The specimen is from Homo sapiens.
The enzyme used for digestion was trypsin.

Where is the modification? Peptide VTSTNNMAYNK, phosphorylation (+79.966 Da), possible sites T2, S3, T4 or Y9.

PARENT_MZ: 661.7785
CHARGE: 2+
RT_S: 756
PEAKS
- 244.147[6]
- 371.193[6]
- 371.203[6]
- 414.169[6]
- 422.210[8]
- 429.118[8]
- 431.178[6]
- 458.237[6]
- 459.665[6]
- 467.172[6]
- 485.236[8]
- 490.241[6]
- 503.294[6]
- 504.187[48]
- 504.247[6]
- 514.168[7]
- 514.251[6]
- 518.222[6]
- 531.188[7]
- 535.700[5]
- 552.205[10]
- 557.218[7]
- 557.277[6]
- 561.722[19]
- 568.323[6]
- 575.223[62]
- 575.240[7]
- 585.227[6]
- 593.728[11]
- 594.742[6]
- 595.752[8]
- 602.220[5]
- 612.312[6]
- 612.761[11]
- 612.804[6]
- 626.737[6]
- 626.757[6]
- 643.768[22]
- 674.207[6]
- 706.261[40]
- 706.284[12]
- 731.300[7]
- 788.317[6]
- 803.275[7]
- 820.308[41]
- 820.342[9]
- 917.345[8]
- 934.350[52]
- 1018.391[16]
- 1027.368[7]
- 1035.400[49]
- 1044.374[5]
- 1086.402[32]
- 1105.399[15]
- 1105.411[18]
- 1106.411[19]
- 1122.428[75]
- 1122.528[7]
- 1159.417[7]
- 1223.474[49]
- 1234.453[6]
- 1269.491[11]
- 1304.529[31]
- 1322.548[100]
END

The signal assigned to y3 at 504.187, y4 at 575.223 and y7 at 934.350 is compatible with Y9 and not with T4. Modification at Y9 explains y4 at 575.223, y7 at 934.350 and y8 at 1035.400; modification at S3 does not. The assignment to Y9 agrees with y4 at 575.223, y7 at 934.350 and y9 at 1122.428, while the assignment to T2 does not. Localized to Y9: VTSTNNMAY[Phospho]NK.

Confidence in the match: 99%
What each peak is: 371.193 b4-H2O; 429.118 int. AY[Phospho]N; 485.236 b5-H2O; 504.187 y3; 561.722 y9(2+); 575.223 y4; 706.261 y5; 731.300 b7-NH3; 803.275 y6-NH3; 820.308 y6; 934.350 y7; 1035.400 y8; 1044.374 b9-H2O; 1105.399 y9-NH3; 1106.411 y9-NH3+i; 1122.428 y9; 1159.417 b10-NH3; 1223.474 y10; 1322.548 prec